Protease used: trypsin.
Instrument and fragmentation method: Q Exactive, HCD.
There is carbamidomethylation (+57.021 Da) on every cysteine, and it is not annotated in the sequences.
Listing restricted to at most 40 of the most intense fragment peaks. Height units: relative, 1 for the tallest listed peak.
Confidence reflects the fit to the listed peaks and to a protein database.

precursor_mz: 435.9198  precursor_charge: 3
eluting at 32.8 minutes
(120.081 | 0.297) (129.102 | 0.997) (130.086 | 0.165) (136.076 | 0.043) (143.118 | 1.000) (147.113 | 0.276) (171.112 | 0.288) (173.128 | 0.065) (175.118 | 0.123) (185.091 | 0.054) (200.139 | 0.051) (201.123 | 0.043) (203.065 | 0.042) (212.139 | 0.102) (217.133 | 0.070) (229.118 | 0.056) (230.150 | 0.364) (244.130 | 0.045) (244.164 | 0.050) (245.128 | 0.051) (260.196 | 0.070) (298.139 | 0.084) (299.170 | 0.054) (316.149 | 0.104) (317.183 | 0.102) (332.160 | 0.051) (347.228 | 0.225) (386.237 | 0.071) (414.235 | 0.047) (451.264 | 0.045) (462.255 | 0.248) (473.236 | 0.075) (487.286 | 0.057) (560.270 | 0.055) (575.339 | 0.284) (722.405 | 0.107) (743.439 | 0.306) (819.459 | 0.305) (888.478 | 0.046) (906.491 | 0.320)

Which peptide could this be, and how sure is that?
AVTKSPFLDSLK (prob. 99%)

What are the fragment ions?
147.113 y1, 260.196 y2, 347.228 y3, 462.255 y4, 575.339 y5, 722.405 y6, 819.459 y7, 906.491 y8, 171.112 b2, 487.286 b5, 129.102 y1-18, 130.086 y1-17, 888.478 y8-18, 414.235 b8-17^2, 143.118 a2, 244.164 a3, 173.128 internal-VT-28, 185.091 internal-SP, 201.123 internal-VT, 203.065 internal-DS, 212.139 internal-TK-18, 217.133 internal-PF-28, 229.118 internal-LD, 230.150 internal-TK, 245.128 internal-PF, 298.139 internal-LDS-18, 299.170 internal-TKS-18, 316.149 internal-LDS, 317.183 internal-TKS, 332.160 internal-SPF, 473.236 internal-PFLD, 560.270 internal-PFLDS, 120.081 imm. F

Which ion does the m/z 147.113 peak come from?
m/z 147.113 = y1; the last residue (K), charge 1+.

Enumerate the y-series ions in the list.
y1, y2, y3, y4, y5, y6, y7 and y8.